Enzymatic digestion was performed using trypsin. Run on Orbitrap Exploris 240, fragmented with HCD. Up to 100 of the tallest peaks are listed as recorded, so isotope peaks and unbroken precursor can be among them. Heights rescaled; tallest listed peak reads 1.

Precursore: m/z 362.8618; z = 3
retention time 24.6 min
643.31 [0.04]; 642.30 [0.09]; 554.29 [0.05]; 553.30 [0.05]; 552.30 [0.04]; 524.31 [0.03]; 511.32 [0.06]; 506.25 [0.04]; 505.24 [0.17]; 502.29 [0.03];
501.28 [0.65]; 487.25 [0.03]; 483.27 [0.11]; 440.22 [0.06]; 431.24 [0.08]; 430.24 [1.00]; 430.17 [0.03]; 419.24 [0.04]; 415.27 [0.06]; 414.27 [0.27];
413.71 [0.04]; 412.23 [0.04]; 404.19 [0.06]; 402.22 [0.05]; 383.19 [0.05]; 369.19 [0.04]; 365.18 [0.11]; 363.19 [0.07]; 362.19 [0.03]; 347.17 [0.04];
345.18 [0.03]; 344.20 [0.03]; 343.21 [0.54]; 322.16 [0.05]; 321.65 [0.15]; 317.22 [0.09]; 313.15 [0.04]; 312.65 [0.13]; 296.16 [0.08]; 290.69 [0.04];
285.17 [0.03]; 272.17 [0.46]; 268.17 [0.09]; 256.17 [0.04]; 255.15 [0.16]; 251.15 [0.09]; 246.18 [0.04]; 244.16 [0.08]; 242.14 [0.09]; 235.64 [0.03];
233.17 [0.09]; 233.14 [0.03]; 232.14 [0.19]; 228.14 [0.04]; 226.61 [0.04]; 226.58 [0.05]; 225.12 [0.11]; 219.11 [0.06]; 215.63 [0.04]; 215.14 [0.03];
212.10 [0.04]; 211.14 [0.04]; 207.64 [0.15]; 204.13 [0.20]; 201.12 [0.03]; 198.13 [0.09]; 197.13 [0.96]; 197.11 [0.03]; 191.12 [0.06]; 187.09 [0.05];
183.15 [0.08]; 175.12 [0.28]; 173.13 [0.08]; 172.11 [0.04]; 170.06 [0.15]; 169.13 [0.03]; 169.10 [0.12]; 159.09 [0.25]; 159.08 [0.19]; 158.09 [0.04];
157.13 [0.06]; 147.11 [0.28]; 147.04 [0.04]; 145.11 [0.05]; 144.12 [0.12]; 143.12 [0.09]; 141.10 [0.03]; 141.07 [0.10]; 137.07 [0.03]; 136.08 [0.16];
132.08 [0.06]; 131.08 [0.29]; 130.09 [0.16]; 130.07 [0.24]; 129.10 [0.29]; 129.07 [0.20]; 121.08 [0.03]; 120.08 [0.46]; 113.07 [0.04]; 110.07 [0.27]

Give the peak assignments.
{"110.07": "H immonium", "120.08": "F immonium", "158.09": "y1-NH3", "175.12": "y1", "232.14": "y2", "233.17": "a2", "312.65": "y6-H2O++", "313.15": "y6-H2O++ iso1", "321.65": "y6++", "322.16": "y6++ iso1", "347.17": "y3", "369.19": "y7-H2O++", "404.19": "y4", "413.71": "y8++", "487.25": "y9++", "505.24": "y5", "506.25": "y5 iso1", "642.30": "y6"}

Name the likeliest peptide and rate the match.
LFALHTGDGR, probability 99%